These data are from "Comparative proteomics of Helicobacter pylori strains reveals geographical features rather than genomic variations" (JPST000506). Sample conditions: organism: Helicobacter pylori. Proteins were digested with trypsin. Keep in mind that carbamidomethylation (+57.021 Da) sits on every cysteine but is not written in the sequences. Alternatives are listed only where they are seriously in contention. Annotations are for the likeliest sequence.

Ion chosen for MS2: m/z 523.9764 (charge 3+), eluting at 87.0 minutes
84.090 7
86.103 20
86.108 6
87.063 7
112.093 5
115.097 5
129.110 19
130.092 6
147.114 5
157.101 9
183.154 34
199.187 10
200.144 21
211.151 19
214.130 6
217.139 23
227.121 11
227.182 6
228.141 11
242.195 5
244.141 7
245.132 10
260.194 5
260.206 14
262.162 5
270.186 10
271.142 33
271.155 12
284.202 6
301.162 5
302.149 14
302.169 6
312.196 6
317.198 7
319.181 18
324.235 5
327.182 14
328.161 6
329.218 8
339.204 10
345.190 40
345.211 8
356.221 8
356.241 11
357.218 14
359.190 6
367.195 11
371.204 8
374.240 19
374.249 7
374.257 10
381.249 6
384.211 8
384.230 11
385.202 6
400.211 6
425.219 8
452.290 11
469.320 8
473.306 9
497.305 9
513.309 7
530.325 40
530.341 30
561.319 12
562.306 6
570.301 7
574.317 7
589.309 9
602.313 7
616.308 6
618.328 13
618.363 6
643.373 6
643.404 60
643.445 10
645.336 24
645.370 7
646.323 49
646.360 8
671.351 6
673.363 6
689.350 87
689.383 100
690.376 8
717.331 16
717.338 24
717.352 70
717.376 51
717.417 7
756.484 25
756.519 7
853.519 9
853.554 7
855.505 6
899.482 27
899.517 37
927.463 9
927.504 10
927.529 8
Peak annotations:
- y1, 147.114
- y2, 260.194
- int(LGV), 270.186
- int(GVN), 271.142
- int(LLG), 284.202
- int(PFG), 302.149
- a3, 317.198
- b3-H2O, 327.182
- b3-NH3, 328.161
- int(GAPL), 339.204
- b3, 345.190
- y3-NH3, 357.218
- b7^2+, 359.190
- y3, 374.240
- int(PLLG), 381.249
- int(LGVN), 384.230
- b4-NH3, 425.219
- y4, 473.306
- y5-NH3, 513.309
- y5, 530.325
- a5, 561.319
- b5, 589.309
- a6, 618.328
- y6, 643.404
- b6, 646.323
- b7, 717.376
- y7, 756.484
- y8, 853.554
- a9, 899.517
- b9, 927.504
Matches:
* TSRPFGAPLLGVNLK	very high, 99%
Mods: none
Formula: C72H120N20O19
Calculated monoisotopic mass: 1568.9039 Da
Mass error: +2.2 ppm
Share of listed intensity explained: 36%
Backbone bonds with an ion: 11 of 14
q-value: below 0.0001
Precursor neutral mass: 1568.907 Da
Order not fixed by the main ion series: T1-R3, P4-F5